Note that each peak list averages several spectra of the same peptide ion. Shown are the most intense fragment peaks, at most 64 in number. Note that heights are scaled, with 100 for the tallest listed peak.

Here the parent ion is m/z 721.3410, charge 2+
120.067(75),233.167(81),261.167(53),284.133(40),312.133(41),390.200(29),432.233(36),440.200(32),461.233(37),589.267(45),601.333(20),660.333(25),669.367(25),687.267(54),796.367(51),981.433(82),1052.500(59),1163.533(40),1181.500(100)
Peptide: FIEAGQYNSHLY
Conf.: 90%
Modifications: none
Share of listed intensity explained: 61%
Protein: Disks large homolog 4 (Dlg4, P31016)
Protein positions: 598-609
Species: Rattus norvegicus
Order not fixed by the main ion series: F1-I2, G5-Q6, Y7-S9, H10-Y12
Annotation: a2 = 233.167, b2 = 261.167, b3 = 390.200, y3 = 432.233, b4 = 461.233, y6 = 796.367, y8 = 981.433, y9 = 1052.500, y10-H2O = 1163.533, y10 = 1181.500

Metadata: The material is from Rattus norvegicus. The fragments were produced by CID.